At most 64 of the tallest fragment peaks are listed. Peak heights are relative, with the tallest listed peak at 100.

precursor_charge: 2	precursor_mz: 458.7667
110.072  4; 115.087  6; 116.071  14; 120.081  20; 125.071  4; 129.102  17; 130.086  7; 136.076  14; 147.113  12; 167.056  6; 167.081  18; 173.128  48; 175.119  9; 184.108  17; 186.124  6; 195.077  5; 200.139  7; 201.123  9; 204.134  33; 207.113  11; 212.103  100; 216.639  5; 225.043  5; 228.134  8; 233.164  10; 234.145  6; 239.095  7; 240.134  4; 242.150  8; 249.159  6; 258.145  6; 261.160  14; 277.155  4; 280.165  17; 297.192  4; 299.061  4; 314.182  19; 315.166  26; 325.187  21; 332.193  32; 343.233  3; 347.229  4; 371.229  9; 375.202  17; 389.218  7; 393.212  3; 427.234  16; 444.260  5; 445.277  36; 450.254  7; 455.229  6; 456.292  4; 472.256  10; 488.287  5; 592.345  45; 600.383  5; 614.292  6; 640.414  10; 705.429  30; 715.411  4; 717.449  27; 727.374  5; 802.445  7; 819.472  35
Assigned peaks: immonium F = 120.081, y1-H2O = 129.102, y1-NH3 = 130.086, y1 = 147.113, a2 = 184.108, y2-H2O = 186.124, b2-NH3 = 195.077, int. NI-CO = 200.139, y2 = 204.134, b2 = 212.103, int. NI = 228.134, int. IF-CO = 233.164, int. IQ = 242.150, int. IF = 261.160, a3 = 297.192, y3-H2O = 314.182, y3-NH3 = 315.166, b3 = 325.187, y3 = 332.193, int. NIF = 375.202, int. FIQ = 389.218, a4 = 444.260, y4 = 445.277, precursor-NH3^2+ = 450.254, b4-NH3 = 455.229, b4 = 472.256, int. NIFI = 488.287, y5 = 592.345, y6 = 705.429, y7-NH3 = 802.445, y7 = 819.472
Best hit: PNIFIQGK (confident)
Molecular formula: C43H69N11O11
Monoisotopic mass: 915.5178 Da
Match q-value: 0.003
Measured neutral mass: 915.519 Da
Termini: one end was not made by the enzyme

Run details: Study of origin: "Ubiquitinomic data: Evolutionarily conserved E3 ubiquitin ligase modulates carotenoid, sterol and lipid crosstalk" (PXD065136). This one is from Phaffia rhodozyma. Sample conditions: strain: CBS 6938; material: cells; time: 12 h culture; extract: K-ε-GG ubiquitin remnant peptide enrichment. The protease used was trypsin. Instrument and fragmentation method: Q Exactive HF-X, HCD.